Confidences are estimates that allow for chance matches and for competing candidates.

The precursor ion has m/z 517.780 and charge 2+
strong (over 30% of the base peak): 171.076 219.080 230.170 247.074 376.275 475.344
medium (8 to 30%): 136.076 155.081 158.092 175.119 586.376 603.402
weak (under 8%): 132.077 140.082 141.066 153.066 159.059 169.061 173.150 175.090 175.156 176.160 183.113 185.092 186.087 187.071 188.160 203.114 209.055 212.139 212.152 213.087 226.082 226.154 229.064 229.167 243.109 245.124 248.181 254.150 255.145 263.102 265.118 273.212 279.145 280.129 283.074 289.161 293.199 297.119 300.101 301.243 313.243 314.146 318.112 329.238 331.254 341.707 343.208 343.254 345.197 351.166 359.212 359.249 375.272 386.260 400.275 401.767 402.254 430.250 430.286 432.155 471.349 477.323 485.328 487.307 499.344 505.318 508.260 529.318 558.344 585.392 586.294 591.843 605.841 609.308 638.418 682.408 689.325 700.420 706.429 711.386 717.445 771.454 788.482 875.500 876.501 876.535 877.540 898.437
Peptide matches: {"DMANQVK[TMT6plex]": "very strong"}
PTMs: a TMT 6/10/11-plex tag on K7 | Theoretical neutral mass: 1033.5429 Da | Matched intensity: 54% | Backbone bonds with an ion: 5 of 6 | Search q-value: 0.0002 | Protein: Parkinson disease protein 7 homolog (Park7, Q99LX0) | Protein positions: 176-182 | Measured neutral mass: 1033.545 Da | Residues the ladder does not order: D1-M2
Annotation: 158.09 internal-AN-28, 186.09 internal-AN, 219.08 a2, 229.06 b2-18, 230.17 cleaved tag, 243.11 internal-NQ, 247.07 b2, 300.10 b3-18, 314.15 internal-ANQ, 318.11 b3, 359.25 y1-17, 376.28 y1, 432.16 b4, 475.34 y2, 585.39 y3-18, 586.38 y3-17, 603.40 y3, 700.42 y4-17, 717.45 y4, 771.45 y5-17, 788.48 y5

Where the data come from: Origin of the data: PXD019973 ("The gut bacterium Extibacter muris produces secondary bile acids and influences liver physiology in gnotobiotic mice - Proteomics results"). The sample was obtained from Mus musculus. Sample details: material: liver. The peptides come from proteins digested with trypsin. The mass spectrometer used for acquisition was Q Exactive HF.